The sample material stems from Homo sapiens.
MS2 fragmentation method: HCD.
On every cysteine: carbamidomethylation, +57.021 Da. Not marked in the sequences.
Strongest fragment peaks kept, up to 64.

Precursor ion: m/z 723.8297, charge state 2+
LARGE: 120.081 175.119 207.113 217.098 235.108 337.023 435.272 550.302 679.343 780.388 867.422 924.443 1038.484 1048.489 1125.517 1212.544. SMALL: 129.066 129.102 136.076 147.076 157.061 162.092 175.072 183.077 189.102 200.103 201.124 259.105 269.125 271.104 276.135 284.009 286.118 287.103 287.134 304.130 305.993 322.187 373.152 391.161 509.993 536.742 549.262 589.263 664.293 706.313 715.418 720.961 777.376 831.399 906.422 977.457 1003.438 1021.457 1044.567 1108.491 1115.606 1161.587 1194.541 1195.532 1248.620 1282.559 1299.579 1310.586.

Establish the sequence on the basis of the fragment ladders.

From precursor m/z 723.8297 and charge 2+, the neutral mass comes to 1445.645 Da.

Reading from the C-terminal end, the y series starts at water plus a proton (19.018):
y1 175.119: +156.101 = R
y2 322.187: +147.068 = F
y3 435.272: +113.085 = L/I
y4 550.302: +115.030 = D
y5 679.343: +129.041 = E
y6 780.388: +101.045 = T
y7 867.422: +87.034 = S
y8 924.443: +57.021 = G
y9 1038.484: +114.041 = N
y10 1125.517: +87.033 = S
y11 1212.544: +87.027 = S
y12 1299.579: +87.035 = S
Delta mass, final y ion to intact peptide (MH+): 147.07 = F

The match is the peptide FSSSNGSTEDLFR. Its calculated mass is 1445.642 Da. Caveat: nothing in these steps tells L from I.

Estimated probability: 0.99
Annotation: y1 +R 175.12, y2 +F 322.19, y3 +L 435.27, y4 +D 550.30, y5 +E 679.34, y6 +T 780.39, y7 +S 867.42, y8 +G 924.44, y9 +N 1038.48, y10 +S 1125.52, y11 +S 1212.54, y12 +S 1299.58, b2 +FS 235.11, y9-17 1021.46, y10-17 1108.49, y11-18 1194.54, y11-17 1195.53, y12-17 1282.56, b2-18 217.10, b3-18 304.13, b4-18 391.16, a2 207.11, internal SS-28 147.08, internal SS-18 157.06, internal SS 175.07, internal SNG 259.11, imm F 120.08
Probably mixed in: AQSLAAEIDTASRD [z=2] - b2 200.10, b3 287.13, y5 549.26, y6 664.29, y7 777.38, y8 906.42, y9 977.46, y10 1048.49